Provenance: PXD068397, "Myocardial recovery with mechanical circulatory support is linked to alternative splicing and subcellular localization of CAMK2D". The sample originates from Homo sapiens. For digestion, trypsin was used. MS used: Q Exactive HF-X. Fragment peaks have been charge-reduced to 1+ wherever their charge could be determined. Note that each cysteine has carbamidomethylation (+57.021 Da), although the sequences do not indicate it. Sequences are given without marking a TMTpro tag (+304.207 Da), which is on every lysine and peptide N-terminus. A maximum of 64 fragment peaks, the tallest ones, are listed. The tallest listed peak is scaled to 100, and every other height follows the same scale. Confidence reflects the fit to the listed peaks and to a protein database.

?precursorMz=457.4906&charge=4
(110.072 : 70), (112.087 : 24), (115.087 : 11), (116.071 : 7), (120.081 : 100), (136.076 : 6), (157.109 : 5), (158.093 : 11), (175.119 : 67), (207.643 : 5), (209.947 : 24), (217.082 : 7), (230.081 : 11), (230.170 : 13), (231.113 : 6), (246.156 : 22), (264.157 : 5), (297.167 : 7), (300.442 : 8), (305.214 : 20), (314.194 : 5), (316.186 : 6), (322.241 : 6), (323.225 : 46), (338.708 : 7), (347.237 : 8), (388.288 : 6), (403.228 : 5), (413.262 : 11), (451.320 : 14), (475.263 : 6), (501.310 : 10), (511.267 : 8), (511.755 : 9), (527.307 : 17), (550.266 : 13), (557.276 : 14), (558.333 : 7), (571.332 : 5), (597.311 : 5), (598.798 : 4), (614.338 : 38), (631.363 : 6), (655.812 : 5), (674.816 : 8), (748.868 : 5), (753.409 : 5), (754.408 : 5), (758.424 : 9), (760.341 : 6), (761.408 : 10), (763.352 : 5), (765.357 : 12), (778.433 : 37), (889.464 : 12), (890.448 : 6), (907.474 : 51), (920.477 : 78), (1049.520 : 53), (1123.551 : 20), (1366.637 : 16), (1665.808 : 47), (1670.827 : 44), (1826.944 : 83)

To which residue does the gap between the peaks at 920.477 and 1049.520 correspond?
Taking the difference yields 129.043, in agreement with glutamate (E), residue mass 129.043.

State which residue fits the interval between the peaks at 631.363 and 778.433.
Gap 147.070: phenylalanine (F), residue mass 147.068.

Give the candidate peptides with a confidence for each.
* RGGETDEFSNVRR: firm, 99%

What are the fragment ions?
175.119 is y1+ | 631.363 is y5+ | 316.186 is y5++ | 778.433 is y6+ | 907.474 is y7+ | 511.755 is y8++ | 1123.551 is y9+ | 1366.637 is y12+ | 403.228 is b5++ | 920.477 is b6+ | 1049.520 is b7+ | 598.798 is b8++ | 748.868 is b11++ | 157.109 is y1-H2O+ | 158.093 is y1-NH3+ | 314.194 is y2-NH3+ | 413.262 is y3-NH3+ | 527.307 is y4-NH3+ | 264.157 is y4-NH3++ | 614.338 is y5-NH3+ | 761.408 is y6-NH3+ | 889.464 is y7-H2O+ | 890.448 is y7-NH3+ | 674.816 is y12-H2O++ | 501.310 is b2-NH3+ | 558.333 is b3-NH3+ | 1826.944 is prec+ | 217.082 is int(TD) | 112.087 is imm R-NH3 | 120.081 is imm F | 305.214 is whole tag

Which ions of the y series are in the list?
y1, y5, y6, y7, y8, y9 and y12.

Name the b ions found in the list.
b5, b6, b7, b8 and b11.

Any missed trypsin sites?
The count is 2, after R1 and R12.